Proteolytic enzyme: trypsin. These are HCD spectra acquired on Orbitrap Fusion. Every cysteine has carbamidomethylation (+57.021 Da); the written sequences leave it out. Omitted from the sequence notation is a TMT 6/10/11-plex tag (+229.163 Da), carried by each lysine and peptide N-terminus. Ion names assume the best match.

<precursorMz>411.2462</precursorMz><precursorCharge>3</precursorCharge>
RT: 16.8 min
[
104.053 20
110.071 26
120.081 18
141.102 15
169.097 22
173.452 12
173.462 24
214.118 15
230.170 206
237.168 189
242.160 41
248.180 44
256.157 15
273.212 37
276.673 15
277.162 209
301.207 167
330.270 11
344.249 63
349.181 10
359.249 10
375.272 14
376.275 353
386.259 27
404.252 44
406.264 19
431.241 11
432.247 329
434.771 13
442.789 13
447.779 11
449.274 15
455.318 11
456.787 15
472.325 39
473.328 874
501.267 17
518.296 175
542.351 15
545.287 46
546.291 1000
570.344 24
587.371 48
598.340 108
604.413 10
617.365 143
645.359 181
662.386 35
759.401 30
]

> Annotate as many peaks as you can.
376.275	y1 +K
473.328	y2 +P
237.168	y2++
587.371	y3 +N
301.207	b1 +A
432.247	b2 +M
546.291	b3 +N
645.359	b4 +V
759.401	b5 +N
359.249	y1-NH3
455.318	y2-H2O
570.344	y3-NH3
273.212	a1
404.252	a2
518.296	a3
617.365	a4
214.118	int NV
104.053	immonium M
230.170	cleaved tag

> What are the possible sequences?
AMNVNPK - confident, 99%

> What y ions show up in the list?
y1, y2 and y3.